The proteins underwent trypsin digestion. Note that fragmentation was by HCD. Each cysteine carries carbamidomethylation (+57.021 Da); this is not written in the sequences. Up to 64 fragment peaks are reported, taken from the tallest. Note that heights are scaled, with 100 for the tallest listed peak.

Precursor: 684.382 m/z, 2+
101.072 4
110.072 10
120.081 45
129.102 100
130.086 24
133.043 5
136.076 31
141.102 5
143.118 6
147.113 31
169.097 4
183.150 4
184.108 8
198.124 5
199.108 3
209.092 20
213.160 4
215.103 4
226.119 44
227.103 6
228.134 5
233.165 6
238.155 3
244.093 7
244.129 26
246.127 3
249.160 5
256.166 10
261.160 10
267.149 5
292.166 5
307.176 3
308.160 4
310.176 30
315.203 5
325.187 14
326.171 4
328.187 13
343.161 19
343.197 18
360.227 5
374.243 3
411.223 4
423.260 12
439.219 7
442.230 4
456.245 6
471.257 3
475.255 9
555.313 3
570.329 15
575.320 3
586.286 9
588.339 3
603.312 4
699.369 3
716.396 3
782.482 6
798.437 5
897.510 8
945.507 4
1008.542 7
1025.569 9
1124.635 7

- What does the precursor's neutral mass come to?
  1366.749 Da = 2 × (m/z − 1.00728).

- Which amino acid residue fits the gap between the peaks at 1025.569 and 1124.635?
  A residue mass of 99.068, that of valine (V), matches the observed gap of 99.066.

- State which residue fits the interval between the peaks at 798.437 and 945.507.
  Subtraction gives 147.070, which matches the residue mass of phenylalanine (F) (147.068).

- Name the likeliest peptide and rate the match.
  * DKVQDVLFLYK (99%)

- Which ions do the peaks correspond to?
  147.113 [y1] | 310.176 [y2] | 423.260 [y3] | 570.329 [y4] | 782.482 [y6] | 897.510 [y7] | 1025.569 [y8] | 1124.635 [y9] | 244.129 [b2] | 343.197 [b3] | 471.257 [b4] | 586.286 [b5] | 798.437 [b7] | 945.507 [b8] | 129.102 [y1-H2O] | 130.086 [y1-NH3] | 292.166 [y2-H2O] | 1008.542 [y8-NH3] | 226.119 [b2-H2O] | 227.103 [b2-NH3] | 325.187 [b3-H2O] | 326.171 [b3-NH3] | 315.203 [a3] | 213.160 [internal VL] | 215.103 [internal DV] | 228.134 [internal VQ] | 233.165 [internal LF-CO] | 244.093 [internal QD] | 261.160 [internal LF] | 328.187 [internal DVL] | 343.161 [internal VQD] | 360.227 [internal VLF] | 374.243 [internal LFL] | 442.230 [internal VQDV] | 456.245 [internal QDVL] | 475.255 [internal DVLF] | 101.072 [immonium Q] | 120.081 [immonium F] | 136.076 [immonium Y]

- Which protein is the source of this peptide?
  Protein FAM234A (Fam234a, Q8C0Z1), residues 103 to 113.

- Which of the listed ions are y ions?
  y1, y2, y3, y4, y6, y7, y8 and y9.

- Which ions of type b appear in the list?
  b2, b3, b4, b5, b7 and b8.